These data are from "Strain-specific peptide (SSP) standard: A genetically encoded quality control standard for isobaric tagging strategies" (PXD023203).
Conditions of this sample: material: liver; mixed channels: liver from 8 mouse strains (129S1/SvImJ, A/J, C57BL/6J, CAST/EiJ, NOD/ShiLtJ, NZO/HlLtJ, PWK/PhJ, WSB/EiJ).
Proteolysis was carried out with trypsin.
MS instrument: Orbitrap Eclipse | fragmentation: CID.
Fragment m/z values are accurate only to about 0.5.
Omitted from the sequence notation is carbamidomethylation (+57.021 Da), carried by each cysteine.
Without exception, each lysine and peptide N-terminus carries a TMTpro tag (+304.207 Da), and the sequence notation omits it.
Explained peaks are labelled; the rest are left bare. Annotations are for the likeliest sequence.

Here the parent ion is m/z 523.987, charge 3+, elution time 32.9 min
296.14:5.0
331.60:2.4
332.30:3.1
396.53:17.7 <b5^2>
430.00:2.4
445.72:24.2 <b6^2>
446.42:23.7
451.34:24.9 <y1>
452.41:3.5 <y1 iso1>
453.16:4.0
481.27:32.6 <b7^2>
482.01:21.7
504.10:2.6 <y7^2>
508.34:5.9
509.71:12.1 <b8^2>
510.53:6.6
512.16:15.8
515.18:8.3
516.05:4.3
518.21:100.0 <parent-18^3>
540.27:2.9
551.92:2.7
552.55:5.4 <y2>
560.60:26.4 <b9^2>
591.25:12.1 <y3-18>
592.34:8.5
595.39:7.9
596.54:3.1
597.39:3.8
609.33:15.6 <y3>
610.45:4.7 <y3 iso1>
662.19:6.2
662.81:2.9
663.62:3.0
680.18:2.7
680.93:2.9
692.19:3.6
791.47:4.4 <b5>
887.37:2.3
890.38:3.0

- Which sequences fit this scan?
  ATSQVVAGTK - very high, 99%

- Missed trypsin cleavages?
  None.

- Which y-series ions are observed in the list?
  y1, y2, y3 and y7.

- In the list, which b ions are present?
  b5, b6, b7, b8 and b9.